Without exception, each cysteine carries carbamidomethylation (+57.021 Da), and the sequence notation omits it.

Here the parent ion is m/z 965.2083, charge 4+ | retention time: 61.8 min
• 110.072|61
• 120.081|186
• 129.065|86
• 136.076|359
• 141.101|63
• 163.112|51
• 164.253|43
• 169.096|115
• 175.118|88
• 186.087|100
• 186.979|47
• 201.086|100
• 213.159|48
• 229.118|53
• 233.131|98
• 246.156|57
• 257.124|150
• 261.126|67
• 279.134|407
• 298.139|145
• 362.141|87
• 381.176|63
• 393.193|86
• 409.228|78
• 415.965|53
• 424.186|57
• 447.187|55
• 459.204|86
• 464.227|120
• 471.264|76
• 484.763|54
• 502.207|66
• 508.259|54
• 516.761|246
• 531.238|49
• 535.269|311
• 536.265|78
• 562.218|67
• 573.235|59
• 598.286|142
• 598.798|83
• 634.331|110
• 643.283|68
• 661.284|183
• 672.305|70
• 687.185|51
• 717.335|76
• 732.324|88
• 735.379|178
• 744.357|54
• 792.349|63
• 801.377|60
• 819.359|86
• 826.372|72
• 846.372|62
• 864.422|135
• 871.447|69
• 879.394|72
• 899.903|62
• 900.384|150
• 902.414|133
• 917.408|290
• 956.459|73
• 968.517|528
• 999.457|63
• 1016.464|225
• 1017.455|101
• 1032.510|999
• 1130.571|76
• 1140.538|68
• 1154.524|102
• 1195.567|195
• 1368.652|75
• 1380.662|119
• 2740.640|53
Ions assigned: 175.118: y1 +R, 246.156: y2 +A, 393.193: y3 +M[Oxidation], 464.227: y4 +A, 535.269: y5 +A, 634.331: y6 +V, 735.379: y7 +T, 864.422: y8 +E, 201.086: b2 +AE, 447.187: b4 +VM[Oxidation], 562.218: b5 +D, 661.284: b6 +V, 732.324: b7 +A, 846.372: b8 +N, 917.408: b9 +A, 1016.464: b10 +V, 471.264: y5-CH4SO, 643.283: b6-H2O, 900.384: b9-NH3, 999.457: b10-NH3, 257.124: internal ANA, 136.076: imm Y
Best hit: AEVM[Oxidation]DVANAVLDGTDAVMLSAETAAGQYPSETVAAM[Oxidation]AR
Confidence: fairly confident, 90%
Modifications: oxidation on M4 and oxidation on M36 | Theoretical neutral mass: 3856.7805 Da | Bond coverage: 16 of 37

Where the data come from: Peptides were produced with trypsin as the protease. Data were collected with HCD fragmentation on Q Exactive.